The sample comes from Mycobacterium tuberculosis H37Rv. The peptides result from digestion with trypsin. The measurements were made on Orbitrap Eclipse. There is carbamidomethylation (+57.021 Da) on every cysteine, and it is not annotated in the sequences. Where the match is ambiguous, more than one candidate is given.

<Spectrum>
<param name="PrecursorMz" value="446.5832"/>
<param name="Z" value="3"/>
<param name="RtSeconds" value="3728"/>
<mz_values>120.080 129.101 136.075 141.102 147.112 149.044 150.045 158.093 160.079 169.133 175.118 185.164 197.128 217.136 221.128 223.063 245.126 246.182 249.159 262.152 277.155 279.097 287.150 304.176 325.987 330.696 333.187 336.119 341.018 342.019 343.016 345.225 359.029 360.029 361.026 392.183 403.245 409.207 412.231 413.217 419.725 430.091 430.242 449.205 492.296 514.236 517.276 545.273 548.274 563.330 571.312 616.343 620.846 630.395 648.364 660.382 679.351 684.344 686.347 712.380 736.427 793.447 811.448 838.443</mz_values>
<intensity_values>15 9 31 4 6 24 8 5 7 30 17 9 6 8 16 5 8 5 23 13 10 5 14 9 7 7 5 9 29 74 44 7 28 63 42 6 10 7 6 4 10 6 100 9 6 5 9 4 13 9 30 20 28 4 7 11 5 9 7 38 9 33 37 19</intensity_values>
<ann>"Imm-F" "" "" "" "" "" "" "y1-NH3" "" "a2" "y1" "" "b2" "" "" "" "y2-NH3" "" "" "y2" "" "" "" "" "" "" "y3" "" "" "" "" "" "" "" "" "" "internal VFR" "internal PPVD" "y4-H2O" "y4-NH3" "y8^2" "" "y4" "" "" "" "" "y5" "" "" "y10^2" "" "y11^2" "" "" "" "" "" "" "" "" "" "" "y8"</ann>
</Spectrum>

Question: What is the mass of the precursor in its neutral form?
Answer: Take the m/z, subtract 1.00728, multiply what remains by 3, and you get 1336.728 Da.

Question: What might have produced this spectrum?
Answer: PVFRPPVDPASR
ID confidence: confident

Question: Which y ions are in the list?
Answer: y1, y2, y3, y4, y5, y8, y10 and y11.

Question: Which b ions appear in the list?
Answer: b2.

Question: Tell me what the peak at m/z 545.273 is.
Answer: The ion at m/z 545.273 is y5, corresponding to the last 5 residues (DPASR), charge 1+.

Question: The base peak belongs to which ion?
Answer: The annotation at m/z 430.242 is y4, which stands for the last 4 residues (PASR), charge 1+.